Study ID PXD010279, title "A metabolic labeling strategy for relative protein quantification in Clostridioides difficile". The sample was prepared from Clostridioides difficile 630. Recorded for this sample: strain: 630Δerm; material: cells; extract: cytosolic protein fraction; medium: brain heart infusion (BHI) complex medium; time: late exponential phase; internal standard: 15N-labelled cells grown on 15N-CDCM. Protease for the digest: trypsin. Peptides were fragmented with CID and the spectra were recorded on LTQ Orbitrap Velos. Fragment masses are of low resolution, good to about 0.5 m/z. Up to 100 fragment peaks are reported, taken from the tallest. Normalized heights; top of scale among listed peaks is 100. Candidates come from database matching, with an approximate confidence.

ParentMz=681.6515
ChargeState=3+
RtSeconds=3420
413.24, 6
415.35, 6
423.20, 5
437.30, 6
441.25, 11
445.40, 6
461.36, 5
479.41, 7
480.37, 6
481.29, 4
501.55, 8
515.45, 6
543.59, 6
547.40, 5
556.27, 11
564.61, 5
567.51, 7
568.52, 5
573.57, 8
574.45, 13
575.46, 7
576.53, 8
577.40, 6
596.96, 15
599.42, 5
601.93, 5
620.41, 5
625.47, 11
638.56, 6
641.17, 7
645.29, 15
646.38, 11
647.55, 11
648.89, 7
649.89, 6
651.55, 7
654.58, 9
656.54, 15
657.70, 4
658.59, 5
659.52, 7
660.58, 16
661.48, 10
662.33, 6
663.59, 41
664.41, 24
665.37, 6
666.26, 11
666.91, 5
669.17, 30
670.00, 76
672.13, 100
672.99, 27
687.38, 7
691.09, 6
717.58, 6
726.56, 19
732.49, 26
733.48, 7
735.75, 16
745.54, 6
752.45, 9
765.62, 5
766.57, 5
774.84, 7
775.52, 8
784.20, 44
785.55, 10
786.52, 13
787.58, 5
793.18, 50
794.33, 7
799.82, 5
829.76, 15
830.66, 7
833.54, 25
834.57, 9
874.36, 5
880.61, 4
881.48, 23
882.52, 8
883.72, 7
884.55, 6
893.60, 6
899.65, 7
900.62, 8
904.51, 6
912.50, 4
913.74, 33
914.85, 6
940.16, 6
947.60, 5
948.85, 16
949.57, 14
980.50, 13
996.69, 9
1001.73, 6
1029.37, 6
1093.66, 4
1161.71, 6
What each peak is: y4 (445.40) | y5 +E (574.45) | y7 +SA (732.49) | y8 +T (833.54) | y9 +Y (996.69) | y15++ (793.18) | b6 (687.38) | b12++ (656.54) | b17++ (913.74) | y13-H2O++ (670.00) | y15-H2O++ (784.20) | b4-H2O (441.25) | b5-H2O (556.27) | b11-H2O++ (596.96) | b14-H2O++ or y14-H2O++ (726.56) | y14++ or b14++ (735.75) | y5 isotope (575.46) | y7 isotope (733.48) | y8 isotope (834.57)
Proposed peptide: EESIDIDASSYTSAENLAK
How sure: highly likely
Mods: none; Elemental formula: C85H135N21O37; Calculated monoisotopic mass: 2041.9328 Da; Backbone bonds with an ion: 8 of 18; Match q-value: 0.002; From protein: Precursor of the S-layer proteins (slpA, Q183M8); Protein positions: 276-294; Protein's organism: Clostridioides difficile; Observed mass: 2041.933 Da; Residues the ladder does not order: E1-I4, D5-I6, D7-S10, S13-A14, N16-L17, A18-K19